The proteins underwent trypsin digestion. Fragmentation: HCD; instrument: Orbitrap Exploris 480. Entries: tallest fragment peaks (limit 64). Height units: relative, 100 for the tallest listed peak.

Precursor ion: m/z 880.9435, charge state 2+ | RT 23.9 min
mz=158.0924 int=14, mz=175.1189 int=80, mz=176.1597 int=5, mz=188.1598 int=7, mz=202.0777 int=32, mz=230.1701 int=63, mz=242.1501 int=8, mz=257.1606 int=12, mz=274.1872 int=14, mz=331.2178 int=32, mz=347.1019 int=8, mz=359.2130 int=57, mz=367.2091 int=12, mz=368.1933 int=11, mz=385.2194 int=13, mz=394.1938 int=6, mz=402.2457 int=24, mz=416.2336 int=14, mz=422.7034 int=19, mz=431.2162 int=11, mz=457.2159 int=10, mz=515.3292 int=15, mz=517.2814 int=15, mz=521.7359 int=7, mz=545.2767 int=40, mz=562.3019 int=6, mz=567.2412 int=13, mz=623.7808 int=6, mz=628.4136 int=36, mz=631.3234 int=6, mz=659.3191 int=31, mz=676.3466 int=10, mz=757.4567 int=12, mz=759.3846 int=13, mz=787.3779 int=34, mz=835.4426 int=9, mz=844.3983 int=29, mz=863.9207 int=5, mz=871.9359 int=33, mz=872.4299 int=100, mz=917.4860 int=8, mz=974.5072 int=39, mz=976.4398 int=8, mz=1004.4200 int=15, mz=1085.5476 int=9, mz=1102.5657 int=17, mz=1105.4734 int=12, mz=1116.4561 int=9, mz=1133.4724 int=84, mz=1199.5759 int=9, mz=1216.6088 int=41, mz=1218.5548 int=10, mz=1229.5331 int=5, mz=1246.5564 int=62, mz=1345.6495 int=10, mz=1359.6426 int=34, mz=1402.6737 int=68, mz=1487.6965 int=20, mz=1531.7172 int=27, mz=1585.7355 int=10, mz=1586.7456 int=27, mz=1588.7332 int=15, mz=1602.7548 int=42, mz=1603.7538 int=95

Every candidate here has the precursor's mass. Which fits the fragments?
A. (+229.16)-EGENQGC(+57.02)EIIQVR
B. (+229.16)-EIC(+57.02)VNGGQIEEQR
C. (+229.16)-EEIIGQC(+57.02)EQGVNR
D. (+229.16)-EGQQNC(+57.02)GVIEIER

Choose A, (+229.16)-EGENQGC(+57.02)EIIQVR. How many b and y ions does each candidate match? 23 for A, 4 for B, 4 for C and 7 for D.

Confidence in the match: 99%
Fragment ions: y1-NH3 (158.0924); y1 (175.1189); tag ion (230.1701); internal IQ (242.1501); y2-NH3 (257.1606); y2 (274.1872); a1 (331.2178); internal GC(+57.02)E (347.1019); b1 (359.2130); y3-NH3 (385.2194); y3 (402.2457); b2 (416.2336); y4 (515.3292); a3 (517.2814); b3 (545.2767); y5 (628.4136); a4 (631.3234); b4 (659.3191); y6 (757.4567); a5 (759.3846); b5 (787.3779); b6 (844.3983); precursor-H2O^2+ (871.9359); precursor-NH3^2+ (872.4299); y7 (917.4860); y8 (974.5072); a7 (976.4398); b7 (1004.4200); y9-NH3 (1085.5476); y9 (1102.5657); a8 (1105.4734); b8 (1133.4724); y10-NH3 (1199.5759); y10 (1216.6088); a9 (1218.5548); b9-NH3 (1229.5331); b9 (1246.5564); y11 (1345.6495); b10 (1359.6426); y12 (1402.6737); b11 (1487.6965)